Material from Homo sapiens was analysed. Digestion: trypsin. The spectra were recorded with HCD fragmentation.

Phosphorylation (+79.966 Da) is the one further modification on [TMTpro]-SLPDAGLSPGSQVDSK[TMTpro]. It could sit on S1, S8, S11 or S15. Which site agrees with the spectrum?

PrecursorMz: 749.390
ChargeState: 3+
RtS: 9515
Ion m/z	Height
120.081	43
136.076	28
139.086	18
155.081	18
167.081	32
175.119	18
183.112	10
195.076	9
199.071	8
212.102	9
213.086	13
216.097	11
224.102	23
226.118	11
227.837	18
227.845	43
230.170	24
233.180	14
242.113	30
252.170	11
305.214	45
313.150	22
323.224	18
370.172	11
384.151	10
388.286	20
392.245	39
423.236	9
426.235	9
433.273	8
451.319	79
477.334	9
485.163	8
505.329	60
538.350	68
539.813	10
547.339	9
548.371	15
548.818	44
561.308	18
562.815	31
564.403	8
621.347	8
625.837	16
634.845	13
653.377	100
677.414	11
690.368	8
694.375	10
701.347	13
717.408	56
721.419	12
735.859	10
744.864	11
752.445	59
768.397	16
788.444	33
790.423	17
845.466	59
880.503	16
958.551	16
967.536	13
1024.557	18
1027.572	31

Placement on S8 fits y8++ at 561.308, y6 at 967.536 and y7 at 1024.557; placement on S11 does not. With the modification on S8 there is a fit to b2 at 505.329, b4 at 717.408 and b6 at 845.466; with it on S1 there is not. y2 at 538.350, y3 at 653.377 and y4 at 752.445 can be matched with the modification on S8, but not with it on S15. [TMTpro]-SLPDAGLS[Phospho]PGSQVDSK[TMTpro], with S8 as the site.

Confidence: near certain, 99%
Assignments:
mz,ion
155.081,int(PG)
213.086,int(PD)
216.097,int(SQ)
224.102,int(PGS-H2O)
242.113,int(PGS)
305.214,intact tag
370.172,int(PGSQ)
392.245,b1
451.319,y1
477.334,a2
505.329,b2
538.350,y2
561.308,y8++
653.377,y3
701.347,y10++
717.408,b4
752.445,y4
788.444,b5
845.466,b6
880.503,y5
958.551,b7
967.536,y6
1024.557,y7
1027.572,b8-H3PO4